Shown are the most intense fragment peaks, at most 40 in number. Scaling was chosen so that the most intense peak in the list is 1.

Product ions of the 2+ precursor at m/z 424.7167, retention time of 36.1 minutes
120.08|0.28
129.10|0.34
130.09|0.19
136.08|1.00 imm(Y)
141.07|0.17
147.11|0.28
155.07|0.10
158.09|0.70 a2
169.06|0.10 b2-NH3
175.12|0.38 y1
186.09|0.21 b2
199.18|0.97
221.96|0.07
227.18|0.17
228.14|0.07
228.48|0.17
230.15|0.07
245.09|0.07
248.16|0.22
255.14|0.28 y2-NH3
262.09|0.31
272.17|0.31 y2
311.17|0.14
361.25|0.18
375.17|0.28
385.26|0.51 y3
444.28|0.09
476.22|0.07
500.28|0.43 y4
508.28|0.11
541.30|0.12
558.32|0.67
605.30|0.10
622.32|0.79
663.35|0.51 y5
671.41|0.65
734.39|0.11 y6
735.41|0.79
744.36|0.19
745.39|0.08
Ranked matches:
  NAYDIPR - almost certain, 99%
Calculated monoisotopic mass: 847.4188 Da
Mass error: +0.0 ppm
Matched intensity: 37%
Backbone bonds with an ion: 6 of 6
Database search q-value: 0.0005
Order not shown by the fragments: none
Another precursor seems to contribute: ILNM[Oxidation]LTK/2 at m/z 424.75, with 147.11 is y1, 227.18 is b2, 248.16 is y2, 361.25 is y3, 508.28 is y4, 622.32 is y5, 735.41 is y6

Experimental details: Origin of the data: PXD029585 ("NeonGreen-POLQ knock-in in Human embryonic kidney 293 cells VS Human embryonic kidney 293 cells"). Sample organism: Homo sapiens. Recorded for this sample: strain: HEK-293T; material: nuclear extract; extract: mNeonGreen-Trap immunoprecipitation. Proteins were digested with trypsin. Measured on Orbitrap Exploris 480 (HCD).